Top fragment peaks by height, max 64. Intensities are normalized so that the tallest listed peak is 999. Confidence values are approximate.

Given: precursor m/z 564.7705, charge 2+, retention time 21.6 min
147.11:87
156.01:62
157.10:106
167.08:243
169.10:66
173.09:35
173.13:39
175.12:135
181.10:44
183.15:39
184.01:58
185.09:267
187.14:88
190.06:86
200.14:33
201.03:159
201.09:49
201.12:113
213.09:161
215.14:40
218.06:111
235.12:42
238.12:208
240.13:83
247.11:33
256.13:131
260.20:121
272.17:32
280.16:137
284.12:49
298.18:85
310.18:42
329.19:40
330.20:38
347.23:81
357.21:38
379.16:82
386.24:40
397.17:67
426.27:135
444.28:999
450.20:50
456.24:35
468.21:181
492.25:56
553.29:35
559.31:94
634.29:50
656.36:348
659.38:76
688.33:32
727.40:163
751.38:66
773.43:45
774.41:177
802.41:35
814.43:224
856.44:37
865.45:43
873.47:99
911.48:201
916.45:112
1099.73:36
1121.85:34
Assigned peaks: 147.11 [y1] | 260.20 [y2] | 347.23 [y3] | 444.28 [y4] | 559.31 [y5] | 656.36 [y6] | 727.40 [y7] | 814.43 [y8] | 911.48 [y9] | 456.24 [y9^2+] | 218.06 [b2] | 426.27 [y4-H2O] | 190.06 [a2] | 157.10 [int PS-CO] | 167.08 [int PS-H2O] | 169.10 [int AP] | 173.13 [int SI-CO] | 185.09 [int PS] | 201.12 [int SI] | 213.09 [int PD] | 238.12 [int PSA-H2O] | 256.13 [int PSA] | 280.16 [int PSI-H2O] | 284.12 [int APD] | 298.18 [int PSI] | 397.17 [int PDPS] | 468.21 [int PSAPD]
What it could be:
#1 GC(cam)PSAPDPSIK (0.99)
Molecular formula: C47H77N13O17S; Theoretical neutral mass: 1127.5281 Da; Share of listed intensity explained: 67%; Backbone bonds with an ion: 9 of 10; Protein match: Aspartate-semialdehyde dehydrogenase (MMYC01_207305, A0A175VYF7); Taxon: Madurella mycetomatis; Precursor neutral mass: 1127.526 Da; Order not shown by the fragments: G1-C2

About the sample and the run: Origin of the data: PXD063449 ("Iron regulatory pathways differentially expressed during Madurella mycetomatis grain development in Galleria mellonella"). Source species: Madurella mycetomatis. Sample conditions: strain: MM55; material: mycelia; treatment: iron limitation; time: 7 days; medium: iron-deplete yeast nitrogen base with glucose and glutamine, pH 6.5; extract: SDS lysate, FASP tryptic digest. Peptides were produced with trypsin as the protease. Measured on Q Exactive (HCD).